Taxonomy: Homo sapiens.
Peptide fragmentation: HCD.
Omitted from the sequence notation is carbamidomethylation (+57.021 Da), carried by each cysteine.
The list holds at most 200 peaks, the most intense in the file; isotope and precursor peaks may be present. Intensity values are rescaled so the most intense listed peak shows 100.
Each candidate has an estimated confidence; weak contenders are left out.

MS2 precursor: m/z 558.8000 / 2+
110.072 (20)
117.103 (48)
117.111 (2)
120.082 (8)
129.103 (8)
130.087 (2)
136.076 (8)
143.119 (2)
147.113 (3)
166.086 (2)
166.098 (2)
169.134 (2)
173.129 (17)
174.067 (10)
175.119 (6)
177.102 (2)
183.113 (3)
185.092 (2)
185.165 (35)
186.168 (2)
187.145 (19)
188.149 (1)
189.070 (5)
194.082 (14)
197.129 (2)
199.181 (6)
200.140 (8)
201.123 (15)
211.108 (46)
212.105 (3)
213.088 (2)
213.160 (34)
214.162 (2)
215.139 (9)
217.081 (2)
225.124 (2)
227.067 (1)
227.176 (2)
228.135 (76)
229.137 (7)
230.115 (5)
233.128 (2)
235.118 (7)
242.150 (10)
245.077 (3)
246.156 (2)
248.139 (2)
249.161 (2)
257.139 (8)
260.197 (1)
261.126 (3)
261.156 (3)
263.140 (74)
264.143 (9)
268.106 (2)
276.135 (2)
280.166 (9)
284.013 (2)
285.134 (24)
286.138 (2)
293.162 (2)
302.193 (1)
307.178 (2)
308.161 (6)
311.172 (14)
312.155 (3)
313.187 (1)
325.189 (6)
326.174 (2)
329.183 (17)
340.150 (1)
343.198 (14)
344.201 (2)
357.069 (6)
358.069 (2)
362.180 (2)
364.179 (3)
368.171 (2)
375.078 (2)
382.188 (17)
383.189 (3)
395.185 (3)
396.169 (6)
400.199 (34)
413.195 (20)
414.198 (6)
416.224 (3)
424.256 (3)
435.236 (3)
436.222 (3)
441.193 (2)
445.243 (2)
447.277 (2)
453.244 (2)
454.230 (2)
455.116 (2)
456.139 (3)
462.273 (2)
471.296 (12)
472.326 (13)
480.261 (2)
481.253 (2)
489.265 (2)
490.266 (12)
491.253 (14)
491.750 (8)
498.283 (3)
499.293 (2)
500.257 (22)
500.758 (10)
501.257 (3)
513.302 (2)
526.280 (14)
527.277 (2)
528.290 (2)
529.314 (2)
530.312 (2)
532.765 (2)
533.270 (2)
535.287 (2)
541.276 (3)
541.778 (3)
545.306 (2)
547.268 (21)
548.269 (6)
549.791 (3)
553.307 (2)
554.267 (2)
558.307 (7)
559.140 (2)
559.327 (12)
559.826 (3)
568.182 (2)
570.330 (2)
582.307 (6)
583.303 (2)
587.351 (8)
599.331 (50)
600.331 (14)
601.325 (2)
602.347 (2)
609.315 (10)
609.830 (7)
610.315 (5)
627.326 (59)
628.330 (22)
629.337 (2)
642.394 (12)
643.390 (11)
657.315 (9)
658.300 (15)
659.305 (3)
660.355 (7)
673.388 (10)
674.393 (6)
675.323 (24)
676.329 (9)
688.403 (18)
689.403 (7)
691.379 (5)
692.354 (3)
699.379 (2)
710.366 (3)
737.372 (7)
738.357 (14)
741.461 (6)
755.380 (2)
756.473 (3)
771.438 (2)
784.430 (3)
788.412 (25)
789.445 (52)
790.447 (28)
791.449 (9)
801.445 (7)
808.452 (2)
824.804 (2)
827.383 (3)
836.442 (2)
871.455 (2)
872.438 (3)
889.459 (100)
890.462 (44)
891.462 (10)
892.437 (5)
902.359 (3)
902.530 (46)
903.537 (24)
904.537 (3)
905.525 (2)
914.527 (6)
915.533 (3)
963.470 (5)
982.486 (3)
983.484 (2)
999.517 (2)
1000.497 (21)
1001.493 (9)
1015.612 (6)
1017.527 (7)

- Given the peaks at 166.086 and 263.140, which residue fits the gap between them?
  The gap equals 97.054 and corresponds to proline (P), which has a residue mass of 97.053.

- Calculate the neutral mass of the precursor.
  1115.585 Da, calculated as (m/z − 1.00728) × 2.

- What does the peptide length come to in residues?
  9 residues long.

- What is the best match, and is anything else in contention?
  VQTLQFHPF (prob. 90%)

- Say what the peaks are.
  110.072 → immonium H
120.082 → immonium F
166.086 → y1
200.140 → a2
211.108 → b2-NH3
228.135 → b2
229.137 → b2 13C
263.140 → y2
264.143 → y2 13C
311.172 → b3-H2O
312.155 → b3-NH3
325.189 → internal QTL-H2O
329.183 → b3
343.198 → internal QTL
344.201 → internal QTL 13C
382.188 → y3-H2O
383.189 → y3-H2O 13C
400.199 → y3
413.195 → internal QFH
414.198 → internal QFH 13C
424.256 → b4-H2O
490.266 → internal TLQF
500.257 → y8-H2O++
500.758 → y8-H2O++ 13C
501.257 → y8-H2O++ 13C2
526.280 → internal LQFH
547.268 → y4
548.269 → y4 13C
549.791 → prec-H2O++
570.330 → b5
658.300 → y5-NH3
659.305 → y5-NH3 13C
675.323 → y5
676.329 → y5 13C
699.379 → b6-H2O
788.412 → y6
836.442 → b7-H2O
871.455 → y7-H2O
872.438 → y7-NH3
889.459 → y7
890.462 → y7 13C
891.462 → y7 13C2
1000.497 → y8-NH3
1001.493 → y8-NH3 13C
1017.527 → y8

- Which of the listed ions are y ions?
  y1, y2, y3, y4, y5, y6, y7 and y8.

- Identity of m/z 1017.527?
  Identity of m/z 1017.527: y8 - the last 8 residues (QTLQFHPF), charge 1+.